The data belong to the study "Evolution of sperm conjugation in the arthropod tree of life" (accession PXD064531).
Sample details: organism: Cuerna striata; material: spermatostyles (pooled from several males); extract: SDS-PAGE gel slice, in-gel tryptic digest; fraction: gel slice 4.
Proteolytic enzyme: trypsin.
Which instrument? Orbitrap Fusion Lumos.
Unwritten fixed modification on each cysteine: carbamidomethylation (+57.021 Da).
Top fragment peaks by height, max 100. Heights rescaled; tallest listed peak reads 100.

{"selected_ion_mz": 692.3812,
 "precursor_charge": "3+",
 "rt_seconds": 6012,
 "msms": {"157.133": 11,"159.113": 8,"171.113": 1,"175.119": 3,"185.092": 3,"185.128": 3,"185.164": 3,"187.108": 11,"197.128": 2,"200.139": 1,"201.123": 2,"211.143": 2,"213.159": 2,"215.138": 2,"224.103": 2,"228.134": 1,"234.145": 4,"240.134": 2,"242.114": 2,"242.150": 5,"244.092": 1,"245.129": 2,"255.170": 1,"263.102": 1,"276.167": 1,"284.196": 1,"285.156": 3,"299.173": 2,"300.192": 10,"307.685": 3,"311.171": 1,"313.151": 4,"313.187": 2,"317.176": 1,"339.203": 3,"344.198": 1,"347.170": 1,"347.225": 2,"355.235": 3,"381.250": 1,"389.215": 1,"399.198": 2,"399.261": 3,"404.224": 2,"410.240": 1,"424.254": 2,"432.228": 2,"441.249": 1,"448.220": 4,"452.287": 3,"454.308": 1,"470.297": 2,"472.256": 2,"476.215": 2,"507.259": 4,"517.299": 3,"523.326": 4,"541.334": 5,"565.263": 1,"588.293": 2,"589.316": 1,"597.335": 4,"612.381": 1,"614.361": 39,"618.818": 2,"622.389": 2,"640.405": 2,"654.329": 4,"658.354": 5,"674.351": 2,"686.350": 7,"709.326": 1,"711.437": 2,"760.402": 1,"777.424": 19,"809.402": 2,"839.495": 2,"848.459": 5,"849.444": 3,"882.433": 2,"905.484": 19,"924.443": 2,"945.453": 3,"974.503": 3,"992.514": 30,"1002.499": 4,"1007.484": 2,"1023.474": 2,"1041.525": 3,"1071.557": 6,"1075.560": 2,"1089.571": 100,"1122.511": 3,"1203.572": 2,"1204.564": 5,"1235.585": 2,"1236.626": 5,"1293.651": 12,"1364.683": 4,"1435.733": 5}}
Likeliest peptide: SVLVAAVAAGFPSGAYPLQTR
Probability correct: 99%
Not ruled out: none in contention
Molecular formula: C95H151N25O27 | Calculated monoisotopic mass: 2074.1211 Da | Precursor error: +0.3 ppm | Matched intensity: 75% | Bond coverage: 18 of 20 | Neutral mass: 2074.122 Da | Residues the ladder does not order: S1-V2, P17-L18
Assigned peaks:
y10 1089.57
y5 614.36
y9 992.51
y8 905.48
y6 777.42
y12 1293.65
b2 187.11
b3 300.19
a2 159.11
y10-H2O 1071.56
b6 541.33
y14 1435.73
LQ internal 242.15
y7 848.46
y11 1236.63
y13 1364.68
b6-H2O 523.33
PSGA internal 313.15
y5-NH3 597.34
b5-H2O 452.29
y1 175.12
VL-CO internal 185.16
PLQ internal 339.20
y5^2 307.69
LVAA internal 355.24
PS internal 185.09
y9-H2O 974.50
b4 399.26
b7 640.41
b7-H2O 622.39
y5-NH3^2 299.17
AAVA internal 313.19
b5 470.30
PSGAY internal 476.22
VL internal 213.16
PSG internal 242.11
y3 404.22
PSG-H2O internal 224.10
b8 711.44
FP internal 245.13
PL internal 211.14
b10 839.50
y11^2 618.82
VA internal 171.11
AAGF internal 347.17
y6-NH3 760.40
y6^2 389.22
LVA internal 284.20
y2 276.17
b4-H2O 381.25